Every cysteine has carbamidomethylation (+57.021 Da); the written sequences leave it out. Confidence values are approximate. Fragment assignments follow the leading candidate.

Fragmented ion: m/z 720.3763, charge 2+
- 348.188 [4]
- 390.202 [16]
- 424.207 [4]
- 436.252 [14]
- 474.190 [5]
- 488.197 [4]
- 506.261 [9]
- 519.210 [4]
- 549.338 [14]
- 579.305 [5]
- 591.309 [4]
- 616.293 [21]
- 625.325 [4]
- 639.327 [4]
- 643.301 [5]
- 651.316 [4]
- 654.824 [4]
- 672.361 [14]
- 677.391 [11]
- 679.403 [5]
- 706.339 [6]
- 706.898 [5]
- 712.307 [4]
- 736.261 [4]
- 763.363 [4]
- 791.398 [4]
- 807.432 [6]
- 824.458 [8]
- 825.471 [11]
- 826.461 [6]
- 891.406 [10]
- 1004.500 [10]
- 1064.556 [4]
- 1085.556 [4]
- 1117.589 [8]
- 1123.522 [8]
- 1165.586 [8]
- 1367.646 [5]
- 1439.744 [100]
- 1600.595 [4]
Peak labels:
y3 +DQK 390.202
y5 +PE 616.293
y6 +F 763.363
y7 +Q 891.406
y8 +I 1004.500
y9 +I 1117.589
b4 436.252
b5 +I 549.338
b6 +Q 677.391
b7 +F 824.458
b10 +PED 1165.586
b7-NH3 807.432
precursor 1439.744
Rank 1: PPQIIQFPEDQK, 99%
Mods: none
Elemental formula: C66H102N16O20
Monoisotopic mass: 1438.7456 Da
Mass error: -5.3 ppm
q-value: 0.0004
From protein: Myosin light chain kinase, smooth muscle (Mylk, Q6PDN3)
Protein positions: 1259-1270
Neutral mass: 1438.738 Da
Peptide ends: one end was not made by the enzyme

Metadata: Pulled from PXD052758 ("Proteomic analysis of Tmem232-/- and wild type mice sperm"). The analysed material came from Mus musculus. The sample: material: sperm from caudal epididymis; time: 8 weeks old; multiplexed genotypes: Tmem232 knockout and wild type. Digest: trypsin. The data come from timsTOF Pro. These are deconvoluted peaks, so an ion of higher charge, the precursor included, can appear at its 1+ m/z.